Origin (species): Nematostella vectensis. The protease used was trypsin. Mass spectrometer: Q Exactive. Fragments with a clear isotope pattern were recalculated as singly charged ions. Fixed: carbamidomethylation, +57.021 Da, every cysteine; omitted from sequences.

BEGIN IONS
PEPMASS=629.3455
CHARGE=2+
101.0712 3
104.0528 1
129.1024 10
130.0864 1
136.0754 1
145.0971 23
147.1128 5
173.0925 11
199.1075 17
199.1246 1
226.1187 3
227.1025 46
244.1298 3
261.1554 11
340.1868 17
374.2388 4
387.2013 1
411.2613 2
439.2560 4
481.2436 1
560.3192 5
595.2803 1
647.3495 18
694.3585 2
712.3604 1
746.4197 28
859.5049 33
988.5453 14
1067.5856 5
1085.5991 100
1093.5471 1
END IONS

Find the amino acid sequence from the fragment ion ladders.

The precursor ion at m/z 629.3455 carries charge 2+, so its neutral mass is 1256.676 Da.

Here is the y series, read from the C-terminus and starting from water plus a proton (19.018):
y1 147.1128: +128.0950 = K
y2 261.1554: +114.0426 = N
y3 374.2388: +113.0834 = L/I
y4 560.3192: +186.0804 = W
y5 647.3495: +87.0303 = S
y6 746.4197: +99.0702 = V
y7 859.5049: +113.0852 = L/I
y8 988.5453: +129.0404 = E
y9 1085.5991: +97.0538 = P
From the last y ion up to MH+: 172.08 = maybe A + T; order not shown

Result: [172.08]PELVSWLNK, incomplete where a mass is shown. I and L are not distinguished.

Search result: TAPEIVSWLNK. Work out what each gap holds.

172.08 Da is TA, whose residues add up to 172.085.
Its calculated mass is 1256.676 Da, and the precursor gives 1256.676.

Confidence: almost certain
Fragment assignments:
129.1024 y1-H2O
130.0864 y1-NH3
145.0971 a2
147.1128 y1
173.0925 b2
199.1075 int PE-CO
227.1025 int PE
244.1298 y2-NH3
261.1554 y2
340.1868 int PEI
374.2388 y3
387.2013 int SWL
439.2560 int PEIV
560.3192 y4
647.3495 y5
746.4197 y6
859.5049 y7
988.5453 y8
1067.5856 y9-H2O
1085.5991 y9